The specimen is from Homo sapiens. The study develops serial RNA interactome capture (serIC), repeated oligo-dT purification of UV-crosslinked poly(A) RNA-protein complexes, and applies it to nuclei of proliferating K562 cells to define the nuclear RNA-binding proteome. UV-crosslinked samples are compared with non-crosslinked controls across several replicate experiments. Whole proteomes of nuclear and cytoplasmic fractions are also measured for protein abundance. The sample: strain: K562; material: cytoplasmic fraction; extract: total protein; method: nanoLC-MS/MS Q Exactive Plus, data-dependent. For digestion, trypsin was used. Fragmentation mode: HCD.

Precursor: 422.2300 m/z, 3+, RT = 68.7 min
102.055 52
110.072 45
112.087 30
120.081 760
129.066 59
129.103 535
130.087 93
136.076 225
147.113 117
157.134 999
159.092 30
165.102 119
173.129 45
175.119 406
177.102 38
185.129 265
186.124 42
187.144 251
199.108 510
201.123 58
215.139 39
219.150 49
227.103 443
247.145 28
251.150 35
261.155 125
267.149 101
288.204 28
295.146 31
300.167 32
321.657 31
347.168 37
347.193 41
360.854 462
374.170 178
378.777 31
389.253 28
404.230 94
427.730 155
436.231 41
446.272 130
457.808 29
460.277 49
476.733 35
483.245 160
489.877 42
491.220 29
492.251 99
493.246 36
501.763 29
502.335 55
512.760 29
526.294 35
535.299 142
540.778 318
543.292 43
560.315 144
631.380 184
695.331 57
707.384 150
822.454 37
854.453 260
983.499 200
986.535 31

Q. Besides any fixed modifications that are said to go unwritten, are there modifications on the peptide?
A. Modifications to report: none.

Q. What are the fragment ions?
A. 102.055 imm(E); 120.081 imm(F); 129.103 y1-H2O; 130.087 y1-NH3; 147.113 y1; 157.134 a2; 185.129 b2; 186.124 internal GK; 199.108 internal PE-CO; 227.103 internal PE; 261.155 y2; 267.149 internal FF-CO; 295.146 internal FF; 300.167 internal NGK; 360.854 y9³⁺; 374.170 internal PEF; 389.253 y3; 427.730 y7²⁺; 446.272 y4; 483.245 y8-H2O²⁺; 492.251 y8²⁺; 540.778 y9²⁺; 543.292 y5-NH3; 560.315 y5; 707.384 y6; 854.453 y7; 983.499 y8

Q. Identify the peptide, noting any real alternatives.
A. ALPEFFNGKNK (99%)